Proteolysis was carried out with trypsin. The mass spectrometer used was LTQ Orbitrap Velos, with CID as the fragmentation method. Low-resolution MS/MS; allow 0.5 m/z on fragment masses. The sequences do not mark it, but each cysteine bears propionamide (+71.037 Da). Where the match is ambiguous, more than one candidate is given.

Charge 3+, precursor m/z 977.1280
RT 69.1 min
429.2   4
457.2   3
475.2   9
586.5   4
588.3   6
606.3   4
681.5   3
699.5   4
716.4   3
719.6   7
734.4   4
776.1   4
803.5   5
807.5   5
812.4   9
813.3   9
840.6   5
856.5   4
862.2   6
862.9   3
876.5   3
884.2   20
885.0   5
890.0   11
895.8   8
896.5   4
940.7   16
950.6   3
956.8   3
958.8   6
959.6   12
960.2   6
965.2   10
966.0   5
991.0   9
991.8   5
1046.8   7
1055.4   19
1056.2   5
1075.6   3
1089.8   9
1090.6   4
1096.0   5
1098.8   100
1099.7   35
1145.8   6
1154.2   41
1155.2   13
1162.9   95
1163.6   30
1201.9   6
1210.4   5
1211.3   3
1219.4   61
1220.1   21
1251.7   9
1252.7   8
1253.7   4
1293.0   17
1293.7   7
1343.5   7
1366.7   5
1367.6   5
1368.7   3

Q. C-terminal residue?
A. Lysine, K.

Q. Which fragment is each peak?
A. 840.6 -> y14^2, 884.2 -> y15^2, 991.0 -> y17^2, 1055.4 -> y18^2, 1098.8 -> y19^2, 1162.9 -> y20^2, 1219.4 -> y21^2, 1293.0 -> y22^2, 606.3 -> b5, 734.4 -> b6, 475.2 -> b4-H2O, 588.3 -> b5-H2O, 895.8 -> y23^3 or b16-H2O^2, 940.7 -> y16^2 or b17^2, 1089.8 -> y19-H2O^2 or y19-NH3^2

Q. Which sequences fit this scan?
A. EDTFLQSQTLSELSNDAERENFIDK
Confidence: confident, 99%

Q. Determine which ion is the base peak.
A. m/z: 1098.8 | Ion: y19^2 | Description: the last 19 residues (SQTLSELSNDAERENFIDK), charge 2+

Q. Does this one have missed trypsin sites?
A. 1, on the C-terminal side of R19.

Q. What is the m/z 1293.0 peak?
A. At m/z 1293.0 the ion is y22^2, which denotes the last 22 residues (FLQSQTLSELSNDAERENFIDK), charge 2+.

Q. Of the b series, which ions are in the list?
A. b5 and b6.